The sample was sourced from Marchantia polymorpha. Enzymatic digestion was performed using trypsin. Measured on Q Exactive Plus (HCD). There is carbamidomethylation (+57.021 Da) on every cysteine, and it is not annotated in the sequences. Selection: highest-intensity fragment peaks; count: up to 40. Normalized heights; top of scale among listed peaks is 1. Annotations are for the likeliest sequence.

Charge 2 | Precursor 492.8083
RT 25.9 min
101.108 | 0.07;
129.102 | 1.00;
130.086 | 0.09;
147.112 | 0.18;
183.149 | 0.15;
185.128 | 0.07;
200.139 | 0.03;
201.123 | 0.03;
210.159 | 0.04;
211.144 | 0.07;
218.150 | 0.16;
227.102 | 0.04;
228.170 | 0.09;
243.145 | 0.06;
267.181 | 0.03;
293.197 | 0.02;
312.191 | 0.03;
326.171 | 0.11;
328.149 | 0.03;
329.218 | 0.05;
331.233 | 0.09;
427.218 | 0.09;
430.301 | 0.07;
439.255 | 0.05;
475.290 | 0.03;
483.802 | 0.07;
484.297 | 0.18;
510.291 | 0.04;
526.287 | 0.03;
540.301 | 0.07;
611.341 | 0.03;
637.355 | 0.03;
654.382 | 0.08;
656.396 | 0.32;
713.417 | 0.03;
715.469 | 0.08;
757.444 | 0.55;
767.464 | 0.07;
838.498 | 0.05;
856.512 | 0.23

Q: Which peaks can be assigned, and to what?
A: 129.102 y1-H2O | 757.444 y7 | 656.396 y6 | 856.512 y8 | 484.297 p-NH3^2 | 147.112 y1 | 218.150 y2 | 326.171 int PEV | 331.233 y3 | 130.086 y1-NH3 | 228.170 b2 | 427.218 int VTPE | 654.382 b6 | 483.802 p-H2O^2 | 211.144 b2-NH3 | 101.108 a1 | 185.128 int IA | 767.464 b7 | 430.301 y4 | 439.255 int PEVI | 329.218 b3 | 838.498 b8 | 210.159 b2-H2O | 227.102 int PE | 510.291 int PEVIA | 312.191 b3-NH3 | 200.139 y2-H2O | 201.123 y2-NH3 | 328.149 int TPE | 637.355 b6-NH3

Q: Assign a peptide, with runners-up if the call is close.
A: KVTPEVIAK
How sure: almost certain